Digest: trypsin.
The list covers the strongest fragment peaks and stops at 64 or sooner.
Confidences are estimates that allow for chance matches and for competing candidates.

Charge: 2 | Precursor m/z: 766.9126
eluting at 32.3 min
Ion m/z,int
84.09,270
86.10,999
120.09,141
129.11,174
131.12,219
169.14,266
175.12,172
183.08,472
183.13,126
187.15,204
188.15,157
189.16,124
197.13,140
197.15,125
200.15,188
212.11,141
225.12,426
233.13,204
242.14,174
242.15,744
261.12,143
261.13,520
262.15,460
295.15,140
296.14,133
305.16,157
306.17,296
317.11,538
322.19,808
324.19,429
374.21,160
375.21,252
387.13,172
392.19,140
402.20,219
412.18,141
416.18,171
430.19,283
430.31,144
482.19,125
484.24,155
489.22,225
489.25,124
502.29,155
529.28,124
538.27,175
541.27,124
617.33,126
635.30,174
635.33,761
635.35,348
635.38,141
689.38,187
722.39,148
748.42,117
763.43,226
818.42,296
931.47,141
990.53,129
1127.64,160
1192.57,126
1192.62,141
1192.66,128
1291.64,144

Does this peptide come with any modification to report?
No modification to report.

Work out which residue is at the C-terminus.
Lysine [K].

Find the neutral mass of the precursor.
The neutral mass is 1531.811 Da, from (m/z − 1.00728) × 2.

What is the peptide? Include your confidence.
IQVSDNLKPYIDK
Confidence in the match: very high
Competing matches: none

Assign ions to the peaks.
m/z 225.12: b2-NH3
m/z 242.15: b2
m/z 262.15: y2
m/z 324.19: b3-NH3
m/z 374.21: internal PYI
m/z 375.21: y3
m/z 416.18: internal VSDN
m/z 430.19: internal QVSD
m/z 489.22: internal PYID
m/z 489.25: b9-H2O 2+
m/z 502.29: internal LKPY
m/z 538.27: y4
m/z 617.33: y5-H2O
m/z 635.35: y5
m/z 763.43: y6
m/z 990.53: y8
m/z 1192.62: y10
m/z 1291.64: y11

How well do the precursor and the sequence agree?
m/z calculated: 766.9196. Resulting error: -9.1 ppm.

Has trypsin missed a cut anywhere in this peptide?
It has none.

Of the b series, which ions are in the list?
b2.

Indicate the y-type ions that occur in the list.
y2, y3, y4, y5, y6, y8, y10 and y11.